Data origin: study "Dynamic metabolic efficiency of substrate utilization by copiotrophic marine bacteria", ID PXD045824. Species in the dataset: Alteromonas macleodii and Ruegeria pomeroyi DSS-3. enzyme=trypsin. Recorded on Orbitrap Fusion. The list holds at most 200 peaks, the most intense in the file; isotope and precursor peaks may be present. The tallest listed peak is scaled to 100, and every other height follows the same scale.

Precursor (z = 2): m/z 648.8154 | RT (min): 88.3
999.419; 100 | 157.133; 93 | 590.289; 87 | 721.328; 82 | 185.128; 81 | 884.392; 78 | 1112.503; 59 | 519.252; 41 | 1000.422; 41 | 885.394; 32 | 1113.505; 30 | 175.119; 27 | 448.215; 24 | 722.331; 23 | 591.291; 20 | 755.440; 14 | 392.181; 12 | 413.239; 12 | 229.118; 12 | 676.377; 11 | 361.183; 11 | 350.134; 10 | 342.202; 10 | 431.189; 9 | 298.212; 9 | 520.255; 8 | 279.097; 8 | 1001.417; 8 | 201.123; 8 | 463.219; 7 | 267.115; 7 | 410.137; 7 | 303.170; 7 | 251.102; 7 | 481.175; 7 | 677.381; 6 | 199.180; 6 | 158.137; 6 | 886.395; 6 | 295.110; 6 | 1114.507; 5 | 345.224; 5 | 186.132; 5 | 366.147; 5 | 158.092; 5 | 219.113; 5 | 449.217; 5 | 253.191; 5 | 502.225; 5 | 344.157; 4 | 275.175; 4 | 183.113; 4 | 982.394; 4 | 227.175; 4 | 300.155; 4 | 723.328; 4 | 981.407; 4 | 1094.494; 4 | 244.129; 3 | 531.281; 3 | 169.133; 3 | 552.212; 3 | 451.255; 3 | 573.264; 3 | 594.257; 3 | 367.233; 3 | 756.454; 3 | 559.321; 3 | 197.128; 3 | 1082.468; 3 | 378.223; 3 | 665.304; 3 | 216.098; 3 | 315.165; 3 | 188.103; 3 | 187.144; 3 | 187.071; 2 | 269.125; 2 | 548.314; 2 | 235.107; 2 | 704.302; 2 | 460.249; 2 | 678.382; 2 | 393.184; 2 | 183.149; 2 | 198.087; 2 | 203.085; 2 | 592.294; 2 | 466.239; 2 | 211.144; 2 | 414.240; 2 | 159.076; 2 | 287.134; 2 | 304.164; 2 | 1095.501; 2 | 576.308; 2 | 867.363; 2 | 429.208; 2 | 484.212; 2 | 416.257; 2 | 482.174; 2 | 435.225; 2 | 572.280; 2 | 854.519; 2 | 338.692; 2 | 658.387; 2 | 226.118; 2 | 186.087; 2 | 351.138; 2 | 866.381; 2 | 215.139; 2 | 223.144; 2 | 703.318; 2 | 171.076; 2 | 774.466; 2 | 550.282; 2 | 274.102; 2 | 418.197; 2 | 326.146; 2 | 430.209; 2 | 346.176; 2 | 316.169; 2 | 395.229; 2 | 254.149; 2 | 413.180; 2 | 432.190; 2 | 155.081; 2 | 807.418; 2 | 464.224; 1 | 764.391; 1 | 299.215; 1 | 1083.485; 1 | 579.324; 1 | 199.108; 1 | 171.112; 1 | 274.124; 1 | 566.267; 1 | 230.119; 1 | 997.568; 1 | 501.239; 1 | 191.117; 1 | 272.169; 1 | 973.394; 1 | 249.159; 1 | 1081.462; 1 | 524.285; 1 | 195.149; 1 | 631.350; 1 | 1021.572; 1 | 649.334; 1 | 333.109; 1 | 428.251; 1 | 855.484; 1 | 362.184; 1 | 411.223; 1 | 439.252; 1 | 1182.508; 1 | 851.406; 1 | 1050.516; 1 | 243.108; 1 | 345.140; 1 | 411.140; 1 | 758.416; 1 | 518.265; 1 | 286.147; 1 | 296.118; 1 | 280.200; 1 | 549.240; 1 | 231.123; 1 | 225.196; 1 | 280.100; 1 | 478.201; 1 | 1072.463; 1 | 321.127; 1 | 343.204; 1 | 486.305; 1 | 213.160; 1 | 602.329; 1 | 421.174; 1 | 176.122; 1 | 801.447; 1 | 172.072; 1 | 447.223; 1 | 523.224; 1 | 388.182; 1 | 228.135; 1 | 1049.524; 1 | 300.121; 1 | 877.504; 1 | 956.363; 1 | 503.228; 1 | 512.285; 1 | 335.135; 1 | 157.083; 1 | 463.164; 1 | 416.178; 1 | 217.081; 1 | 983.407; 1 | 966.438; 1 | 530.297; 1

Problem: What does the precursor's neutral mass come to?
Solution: Subtract 1.00728 from the m/z and multiply the result by 2: 1295.616 Da.

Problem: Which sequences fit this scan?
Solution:
* ALLDYMAASGER 99%

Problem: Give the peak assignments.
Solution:
999.419  y(9)
157.133  a(2)
590.289  y(6)
721.328  y(7)
185.128  b(2)
884.392  y(8)
1112.503  y(10)
519.252  y(5)
1000.422  y(9) isotope
885.394  y(8) isotope
1113.505  y(10) isotope
175.119  y(1)
448.215  y(4)
722.331  y(7) isotope
591.291  y(6) isotope
392.181  internal-LDY
413.239  b(4)
229.118  internal-LD
361.183  y(3)
342.202  internal-LLD
431.189  y(4)-NH3
298.212  b(3)
520.255  y(5) isotope
279.097  internal-DY
1001.417  y(9) 2nd isotope
201.123  internal-LD-CO
267.115  internal-YM-CO
410.137  internal-DYM
251.102  internal-DY-CO
481.175  internal-DYMA
199.180  internal-LL-CO
158.137  a(2) isotope
886.395  y(8) 2nd isotope
295.110  internal-YM
1114.507  y(10) 2nd isotope
186.132  b(2) isotope
366.147  internal-YMA
158.092  y(1)-NH3
449.217  y(4) isotope
502.225  y(5)-NH3
344.157  y(3)-NH3
982.394  y(9)-NH3
227.175  internal-LL
723.328  y(7) 2nd isotope
981.407  y(9)-H2O
1094.494  y(10)-H2O
573.264  y(6)-NH3
216.098  internal-ASG
187.071  internal-GE
704.302  y(7)-NH3
393.184  internal-LDY isotope
198.087  internal-ASG-H2O
203.085  internal-MA
592.294  y(6) 2nd isotope
414.240  b(4) isotope
159.076  internal-AS
287.134  y(2)-NH3
304.164  y(2)
1095.501  y(10)-H2O isotope
576.308  b(5)
867.363  y(8)-NH3
482.174  internal-DYMA isotope
572.280  y(6)-H2O
866.381  y(8)-H2O
703.318  y(7)-H2O
274.102  internal-SGE
395.229  b(4)-H2O
432.190  y(4)-NH3 isotope
299.215  b(3) isotope
274.124  internal-MAA
230.119  internal-LD isotope
501.239  y(5)-H2O
362.184  y(3) isotope
345.140  internal-ASGE
411.140  internal-DYM isotope
286.147  y(2)-H2O
280.200  b(3)-H2O
280.100  internal-DY isotope
343.204  internal-LLD isotope
176.122  y(1) isotope
523.224  internal-LDYM
503.228  y(5)-NH3 isotope
Probable second peptide in the scan: SGVAINGYEGGQMPLYQR, charge 3, m/z 647.31; its peaks: b(3) 244.129, b(4) 315.165, b(5) 428.251, y(3) 466.239, y(4) 579.324, y(5) 676.377, y(6) 807.418, y(9) 1049.524